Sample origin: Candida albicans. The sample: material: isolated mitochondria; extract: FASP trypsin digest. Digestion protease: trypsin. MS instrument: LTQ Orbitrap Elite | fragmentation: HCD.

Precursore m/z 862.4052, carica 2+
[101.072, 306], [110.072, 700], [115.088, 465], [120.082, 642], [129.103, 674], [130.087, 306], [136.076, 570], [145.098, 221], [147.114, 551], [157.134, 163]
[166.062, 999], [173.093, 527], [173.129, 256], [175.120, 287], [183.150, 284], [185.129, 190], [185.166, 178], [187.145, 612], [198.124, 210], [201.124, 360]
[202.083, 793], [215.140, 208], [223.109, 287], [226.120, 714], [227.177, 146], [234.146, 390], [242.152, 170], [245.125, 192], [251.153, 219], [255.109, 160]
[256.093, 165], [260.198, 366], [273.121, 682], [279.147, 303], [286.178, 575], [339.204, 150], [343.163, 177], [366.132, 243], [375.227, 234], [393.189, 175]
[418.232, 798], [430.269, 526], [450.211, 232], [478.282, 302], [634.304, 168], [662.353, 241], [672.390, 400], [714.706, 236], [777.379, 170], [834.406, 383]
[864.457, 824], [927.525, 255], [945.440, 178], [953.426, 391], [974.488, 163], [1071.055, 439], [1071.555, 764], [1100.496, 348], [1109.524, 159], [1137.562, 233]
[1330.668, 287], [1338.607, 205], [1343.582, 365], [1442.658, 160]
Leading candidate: NSALDNFQGDGMVDLK, 99%
Error: +4.4 ppm
Matched intensity: 28%
Cleavages seen: 9 of 15
Protein: Mitochondrial peculiar membrane protein 1 (CAALFM_CR03120WA, A0A1D8PSE0)
Residues: 198-213
Neutral mass: 1722.796 Da
Labelled peaks:
101.07	imm(Q)
120.08	imm(F)
129.10	y1-H2O
130.09	y1-NH3
147.11	y1
202.08	b2
245.13	a3
255.11	b3-H2O
256.09	b3-NH3
260.20	y2
273.12	b3
343.16	int(LDN)
375.23	y3
662.35	y6
777.38	y7
834.41	y8
945.44	y9-NH3
1338.61	y12